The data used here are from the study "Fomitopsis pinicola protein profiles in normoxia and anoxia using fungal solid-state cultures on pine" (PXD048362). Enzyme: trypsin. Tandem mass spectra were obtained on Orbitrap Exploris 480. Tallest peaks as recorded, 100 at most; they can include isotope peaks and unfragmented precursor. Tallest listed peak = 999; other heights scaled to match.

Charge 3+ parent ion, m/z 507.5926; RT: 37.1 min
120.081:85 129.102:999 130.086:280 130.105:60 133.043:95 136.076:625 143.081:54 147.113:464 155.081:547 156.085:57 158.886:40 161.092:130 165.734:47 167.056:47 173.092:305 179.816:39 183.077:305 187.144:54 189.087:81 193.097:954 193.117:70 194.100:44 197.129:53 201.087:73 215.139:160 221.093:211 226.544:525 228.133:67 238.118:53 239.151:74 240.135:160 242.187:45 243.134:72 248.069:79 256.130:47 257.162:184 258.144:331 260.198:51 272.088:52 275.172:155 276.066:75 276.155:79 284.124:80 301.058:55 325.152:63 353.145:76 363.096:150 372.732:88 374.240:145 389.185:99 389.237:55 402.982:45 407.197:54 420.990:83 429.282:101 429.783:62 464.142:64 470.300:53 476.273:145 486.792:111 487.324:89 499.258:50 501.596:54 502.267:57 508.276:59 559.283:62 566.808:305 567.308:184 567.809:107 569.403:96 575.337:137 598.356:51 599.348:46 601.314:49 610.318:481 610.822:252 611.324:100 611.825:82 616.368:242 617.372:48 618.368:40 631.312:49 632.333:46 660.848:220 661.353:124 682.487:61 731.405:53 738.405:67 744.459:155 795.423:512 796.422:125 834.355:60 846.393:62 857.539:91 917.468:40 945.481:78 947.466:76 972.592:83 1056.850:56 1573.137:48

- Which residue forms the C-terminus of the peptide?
  Lysine (K)

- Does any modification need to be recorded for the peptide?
  Yes, the peptide is modified: carbamidomethylation on C5.

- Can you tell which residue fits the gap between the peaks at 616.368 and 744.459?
  Measured gap 128.091 versus residue mass 128.095: a match to lysine (K).

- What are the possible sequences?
    EATSC[Carbamidomethyl]DLKELVQK (confidence 99%)

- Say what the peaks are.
  y1+ = 147.113, y2+ = 275.172, y3+ = 374.240, y4+ = 487.324, y5+ = 616.368, y6+ = 744.459, y6++ = 372.732, y7+ = 857.539, y7++ = 429.282, y8+ = 972.592, y8++ = 486.792, y9++ = 566.808, y10++ = 610.318, y11++ = 660.848, b2+ = 201.087, y1-H2O+ = 129.102, y1-NH3+ = 130.086, y2-H2O+ = 257.162, y2-NH3+ = 258.144, y4-NH3+ = 470.300, y5-H2O+ = 598.356, y5-NH3+ = 599.348, y10-H2O++ = 601.314, b2-H2O+ = 183.077, b3-H2O+ = 284.124, a2+ = 173.092, prec-H2O+++ = 501.596, internal-SC[Carbamidomethyl]D = 363.096, internal-TSC[Carbamidomethyl]D = 464.142, immonium C(cam) = 133.043, y1-H2O+ isotope = 130.105, y7++ isotope = 429.783, y9++ isotope = 567.308, y9++ 2nd isotope = 567.809, y10++ isotope = 610.822, y10++ 2nd isotope = 611.324, y10++ 3rd isotope = 611.825, y5+ isotope = 617.372, y11++ isotope = 661.353